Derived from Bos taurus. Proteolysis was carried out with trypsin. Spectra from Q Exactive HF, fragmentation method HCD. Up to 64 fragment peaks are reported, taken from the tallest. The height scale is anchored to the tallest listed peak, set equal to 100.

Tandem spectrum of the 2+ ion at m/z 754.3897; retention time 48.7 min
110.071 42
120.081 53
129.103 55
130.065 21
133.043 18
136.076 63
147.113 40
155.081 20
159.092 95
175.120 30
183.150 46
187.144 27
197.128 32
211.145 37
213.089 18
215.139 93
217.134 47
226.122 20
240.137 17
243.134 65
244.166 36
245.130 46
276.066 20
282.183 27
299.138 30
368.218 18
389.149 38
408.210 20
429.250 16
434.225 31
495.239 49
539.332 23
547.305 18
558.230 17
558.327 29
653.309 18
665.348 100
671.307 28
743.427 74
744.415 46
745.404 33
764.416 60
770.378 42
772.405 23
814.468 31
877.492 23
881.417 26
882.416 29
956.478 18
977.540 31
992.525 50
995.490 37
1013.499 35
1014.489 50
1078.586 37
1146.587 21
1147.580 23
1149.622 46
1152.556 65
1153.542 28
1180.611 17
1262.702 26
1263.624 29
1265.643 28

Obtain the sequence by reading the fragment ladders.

Taking the precursor at m/z 754.3897 with its charge of 2+, we get a neutral mass of 1506.765 Da.

y ions read from the C-terminal end; the starting point is water plus a proton (19.018):
y1 147.113: +128.095 = K
y? 408.210: +261.097 = maybe C(+57.02) + T, or F + N, or M(+15.99) + N; order not shown
y? 495.239: +87.029 = S
y? 665.348: +170.109 = maybe A + V, or G + L/I; order not shown
y? 764.416: +99.068 = V
y? 877.492: +113.076 = L/I
y? 992.525: +115.033 = D
y? 1152.556: +160.031 = C(+57.02)
y? 1265.643: +113.087 = L/I
The gap from the last y ion to the whole peptide (MH+) is 242.13, which corresponds to maybe E + L/I, or K + N; order not shown

Reading, N- to C-terminus: [242.13 Da]LC(+57.02)DLV[170.109 Da]S[261.097 Da]K (unresolved stretches are given as masses). Each L may be isoleucine.

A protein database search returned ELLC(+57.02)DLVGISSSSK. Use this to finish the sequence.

- EL: calculated 242.127, observed 242.13
- GI: calculated 170.106, observed 170.109
- SSS: calculated 261.096, observed 261.097
Peptide mass: 1506.760 Da (calculated).

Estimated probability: 99%
Ions assigned: y1-H2O = 129.103, C(cam) immonium = 133.043, y1 = 147.113, a2 = 215.139, b2 = 243.134, internal LC(+57.02)D = 389.149, y4 = 408.210, y5 = 495.239, y7 = 665.348, y8 = 764.416, y9 = 877.492, y10 = 992.525, y11 = 1152.556, y12 = 1265.643